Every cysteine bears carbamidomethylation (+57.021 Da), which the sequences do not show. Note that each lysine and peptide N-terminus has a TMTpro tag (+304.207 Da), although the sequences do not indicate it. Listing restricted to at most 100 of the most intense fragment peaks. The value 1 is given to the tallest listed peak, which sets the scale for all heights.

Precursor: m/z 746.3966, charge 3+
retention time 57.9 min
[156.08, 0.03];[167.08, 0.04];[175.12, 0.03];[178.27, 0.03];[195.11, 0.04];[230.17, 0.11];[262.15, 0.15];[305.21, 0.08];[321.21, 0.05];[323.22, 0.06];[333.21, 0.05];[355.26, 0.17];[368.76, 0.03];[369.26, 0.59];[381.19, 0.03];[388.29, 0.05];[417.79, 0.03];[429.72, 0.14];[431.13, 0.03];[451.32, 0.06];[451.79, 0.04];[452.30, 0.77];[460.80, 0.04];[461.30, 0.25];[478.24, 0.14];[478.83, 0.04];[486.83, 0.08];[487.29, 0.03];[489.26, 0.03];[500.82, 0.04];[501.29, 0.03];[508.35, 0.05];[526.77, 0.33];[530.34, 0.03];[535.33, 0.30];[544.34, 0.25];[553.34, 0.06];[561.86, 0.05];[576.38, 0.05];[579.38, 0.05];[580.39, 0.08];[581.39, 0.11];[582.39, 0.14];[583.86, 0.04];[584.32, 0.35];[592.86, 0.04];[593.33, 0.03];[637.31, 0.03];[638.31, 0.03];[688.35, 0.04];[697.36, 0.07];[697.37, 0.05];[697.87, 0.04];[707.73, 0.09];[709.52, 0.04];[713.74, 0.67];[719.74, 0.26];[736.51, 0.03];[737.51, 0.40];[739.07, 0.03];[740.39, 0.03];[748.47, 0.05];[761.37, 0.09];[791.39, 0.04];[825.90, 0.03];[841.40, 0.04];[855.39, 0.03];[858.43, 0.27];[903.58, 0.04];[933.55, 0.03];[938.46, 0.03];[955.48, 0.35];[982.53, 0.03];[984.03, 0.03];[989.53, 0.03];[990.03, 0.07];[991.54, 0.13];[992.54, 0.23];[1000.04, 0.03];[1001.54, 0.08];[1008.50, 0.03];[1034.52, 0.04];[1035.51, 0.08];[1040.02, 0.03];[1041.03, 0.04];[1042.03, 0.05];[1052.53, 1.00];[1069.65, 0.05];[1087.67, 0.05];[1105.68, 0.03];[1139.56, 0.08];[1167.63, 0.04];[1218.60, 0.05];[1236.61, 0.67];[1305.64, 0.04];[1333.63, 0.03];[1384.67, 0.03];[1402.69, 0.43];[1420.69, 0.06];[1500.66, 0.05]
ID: KPS(+79.97)PSPPPPTATESR (high, 99%)
Mods: phosphorylation on S3
Explained intensity: 65%
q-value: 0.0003
Order not shown by the fragments: P9-E13
Labelled peaks:
- y1, 175.12
- int(PP), 195.11
- y2, 262.15
- intact tag, 305.21
- b1^2, 369.26
- y7^2, 381.19
- b2^2, 417.79
- y8^2, 429.72
- b3-98^2, 452.30
- y9^2, 478.24
- b4-98^2, 500.82
- b3^2, 501.29
- y10^2, 526.77
- b5-98^2, 544.34
- b5-18^2, 584.32
- b6-98^2, 592.86
- b5^2, 593.33
- a1, 709.52
- prec-98^3, 713.74
- b1, 737.51
- prec-18^3, 740.39
- y7, 761.37
- y8-17, 841.40
- y8, 858.43
- b3-98, 903.58
- y9-17, 938.46
- y9, 955.48
- y10-18, 1034.52
- y10-17, 1035.51
- y10, 1052.53
- b5-98, 1087.67
- y11, 1139.56
- b5-18, 1167.63
- y12-18, 1218.60
- y12, 1236.61
- y13-98, 1305.64
- y14-98, 1402.69
- y14, 1500.66

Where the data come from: Sample conditions: fraction: 6. The peptides result from digestion with trypsin. Fragmentation method: HCD.